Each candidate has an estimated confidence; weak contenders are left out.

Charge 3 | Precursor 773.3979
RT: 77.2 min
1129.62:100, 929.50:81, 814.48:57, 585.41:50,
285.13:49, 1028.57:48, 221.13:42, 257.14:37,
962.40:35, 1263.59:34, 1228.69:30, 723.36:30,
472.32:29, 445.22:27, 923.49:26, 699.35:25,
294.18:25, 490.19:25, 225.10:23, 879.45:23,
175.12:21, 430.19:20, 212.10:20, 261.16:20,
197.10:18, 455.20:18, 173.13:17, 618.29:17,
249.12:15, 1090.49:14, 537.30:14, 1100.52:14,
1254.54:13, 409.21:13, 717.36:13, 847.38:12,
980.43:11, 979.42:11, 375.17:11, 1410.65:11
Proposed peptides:
  TFSHPNYDKVTVDNDIALLR	0.99
Mods: none
Molecular formula: C103H160N28O33
Explained intensity: 64%
Bonds covered: 12 of 19
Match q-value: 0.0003
Precursor neutral mass: 2317.172 Da
Ions assigned: 175.12: y1; 197.10: internal SH-CO; 212.10: internal PN; 221.13: a2; 225.10: internal SH; 249.12: b2; 375.17: internal PNY; 455.20: b4-H2O; 472.32: y4; 490.19: internal PNYD; 585.41: y5; 618.29: internal PNYDK; 717.36: internal PNYDKV; 814.48: y7; 847.38: b7; 923.49: y16 2+; 929.50: y8; 962.40: b8; 1028.57: y9; 1090.49: b9; 1129.62: y10; 1228.69: y11

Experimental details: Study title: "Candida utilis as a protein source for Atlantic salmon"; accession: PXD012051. This one is from Salmo salar. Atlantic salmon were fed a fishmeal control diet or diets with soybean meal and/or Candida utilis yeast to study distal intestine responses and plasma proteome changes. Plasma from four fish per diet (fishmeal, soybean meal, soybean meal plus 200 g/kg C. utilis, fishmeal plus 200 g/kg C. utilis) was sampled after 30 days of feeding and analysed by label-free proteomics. Protein cleavage by trypsin. Recorded on Q Exactive.